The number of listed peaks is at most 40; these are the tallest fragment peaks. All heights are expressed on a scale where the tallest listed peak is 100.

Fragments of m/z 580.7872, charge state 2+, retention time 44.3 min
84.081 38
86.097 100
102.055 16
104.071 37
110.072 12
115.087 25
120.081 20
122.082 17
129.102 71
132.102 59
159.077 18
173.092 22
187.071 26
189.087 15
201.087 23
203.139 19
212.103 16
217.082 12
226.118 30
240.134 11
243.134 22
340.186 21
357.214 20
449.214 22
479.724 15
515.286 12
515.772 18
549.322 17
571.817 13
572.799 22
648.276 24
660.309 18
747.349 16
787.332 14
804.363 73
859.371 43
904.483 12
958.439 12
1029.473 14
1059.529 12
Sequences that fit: {"REYPNSGPQL": 0.99}
Molecular formula: C50H77N15O17
Share of listed intensity explained: 38%
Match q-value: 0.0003
Fragment matches: 86.097 -> immonium L/I, 804.363 -> b7, 132.102 -> y1, 243.134 -> y2-NH3, 449.214 -> b3, 340.186 -> y3-NH3, 357.214 -> y3, 660.309 -> b5, 102.055 -> immonium E, 1029.473 -> b9, 787.332 -> b7-NH3

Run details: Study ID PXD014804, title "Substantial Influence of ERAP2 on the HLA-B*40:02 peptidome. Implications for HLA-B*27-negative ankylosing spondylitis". Sample species: Homo sapiens. The sample: strain: HMy2.C1R transfected with HLA-B*40:02; material: B lymphoblastoid cells; extract: HLA class I-bound peptides (W6/32 immunoaffinity, acid elution). No enzymatic digestion preceded the measurement of these peptides. Setup: Q Exactive, HCD.